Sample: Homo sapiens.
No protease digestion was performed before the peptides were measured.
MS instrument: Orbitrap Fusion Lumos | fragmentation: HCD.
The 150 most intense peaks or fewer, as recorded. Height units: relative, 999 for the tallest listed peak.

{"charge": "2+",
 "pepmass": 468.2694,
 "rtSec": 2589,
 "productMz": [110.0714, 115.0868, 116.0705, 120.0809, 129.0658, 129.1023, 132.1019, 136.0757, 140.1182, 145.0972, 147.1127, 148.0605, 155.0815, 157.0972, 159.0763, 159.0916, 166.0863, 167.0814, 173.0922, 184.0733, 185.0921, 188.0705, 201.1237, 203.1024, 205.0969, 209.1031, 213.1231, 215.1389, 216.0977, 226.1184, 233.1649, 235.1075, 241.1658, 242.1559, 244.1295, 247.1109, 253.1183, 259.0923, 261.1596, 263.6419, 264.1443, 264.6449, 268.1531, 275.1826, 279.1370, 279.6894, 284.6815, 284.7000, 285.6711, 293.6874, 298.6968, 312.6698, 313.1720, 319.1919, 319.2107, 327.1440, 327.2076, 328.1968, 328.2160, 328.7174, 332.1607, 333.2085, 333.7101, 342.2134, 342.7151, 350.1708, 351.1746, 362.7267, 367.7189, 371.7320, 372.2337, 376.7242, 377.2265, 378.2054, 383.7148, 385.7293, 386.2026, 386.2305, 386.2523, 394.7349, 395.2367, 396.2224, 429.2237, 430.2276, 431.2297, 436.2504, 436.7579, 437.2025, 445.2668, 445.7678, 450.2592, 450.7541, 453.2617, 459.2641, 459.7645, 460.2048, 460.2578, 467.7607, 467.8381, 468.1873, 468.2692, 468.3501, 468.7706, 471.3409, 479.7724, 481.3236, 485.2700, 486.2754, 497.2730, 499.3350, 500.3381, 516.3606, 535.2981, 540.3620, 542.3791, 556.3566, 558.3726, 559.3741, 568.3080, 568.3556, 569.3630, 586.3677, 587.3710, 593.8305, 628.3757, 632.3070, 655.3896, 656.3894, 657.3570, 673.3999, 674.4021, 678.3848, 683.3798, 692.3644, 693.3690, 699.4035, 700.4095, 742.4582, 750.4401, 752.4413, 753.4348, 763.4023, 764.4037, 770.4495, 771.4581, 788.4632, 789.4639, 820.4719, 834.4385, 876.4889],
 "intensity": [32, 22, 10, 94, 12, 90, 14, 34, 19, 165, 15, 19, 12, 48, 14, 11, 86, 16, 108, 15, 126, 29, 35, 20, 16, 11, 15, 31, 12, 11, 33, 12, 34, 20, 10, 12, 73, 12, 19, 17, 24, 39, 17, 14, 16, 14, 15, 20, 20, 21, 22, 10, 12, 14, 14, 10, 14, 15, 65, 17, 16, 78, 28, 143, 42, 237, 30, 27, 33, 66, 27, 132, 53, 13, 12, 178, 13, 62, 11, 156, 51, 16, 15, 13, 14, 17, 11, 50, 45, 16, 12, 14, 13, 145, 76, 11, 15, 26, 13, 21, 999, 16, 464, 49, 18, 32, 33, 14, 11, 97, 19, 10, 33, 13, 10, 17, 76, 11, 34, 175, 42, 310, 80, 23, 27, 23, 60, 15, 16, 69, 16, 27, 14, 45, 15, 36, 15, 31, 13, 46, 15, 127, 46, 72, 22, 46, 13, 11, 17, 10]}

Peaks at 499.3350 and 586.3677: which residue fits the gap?
The interval measures 87.0327 and matches serine (S), residue mass 87.0320.

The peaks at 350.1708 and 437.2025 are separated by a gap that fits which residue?
Gap 87.0317: serine (S), residue mass 87.0320.

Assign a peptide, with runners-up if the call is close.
{"RTKLSPSF": 0.99}

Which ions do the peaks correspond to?
F immonium at 120.0809; int SP-CO at 157.0972; y1 at 166.0863; int SP-H2O at 167.0814; int SP at 185.0921; int LS at 201.1237; y2-H2O at 235.1075; b4-H2O++ at 241.1658; y2 at 253.1183; b5-H2O++ at 284.6815; b5++ at 293.6874; y3-H2O at 332.1607; b6-H2O++ at 333.2085; b6-H2O++ isotope at 333.7101; b6++ at 342.2134; b6++ isotope at 342.7151; y3 at 350.1708; y3 isotope at 351.1746; b7-H2O++ at 376.7242; b7-H2O++ isotope at 377.2265; b7++ at 385.7293; b7++ isotope at 386.2305; b3 at 386.2523; y4 at 437.2025; precursor-H2O++ at 459.2641; precursor-H2O++ isotope at 459.7645; precursor++ at 468.2692; precursor++ isotope at 468.7706; a4 at 471.3409; b4-H2O at 481.3236; b4 at 499.3350; b4 isotope at 500.3381; a5 at 558.3726; a5 isotope at 559.3741; b5-H2O at 568.3556; b5-H2O isotope at 569.3630; b5 at 586.3677; b5 isotope at 587.3710; y6 at 678.3848; a7 at 742.4582; b7-H2O at 752.4413; b7 at 770.4495; b7 isotope at 771.4581

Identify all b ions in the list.
b3, b4, b5, b6 and b7.

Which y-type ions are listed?
y1, y2, y3, y4 and y6.

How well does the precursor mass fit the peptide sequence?
Error +0.7 ppm vs. calculated m/z 468.2691.

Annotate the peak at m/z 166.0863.
Peak at m/z 166.0863, assigned y1: the last residue (F), charge 1+.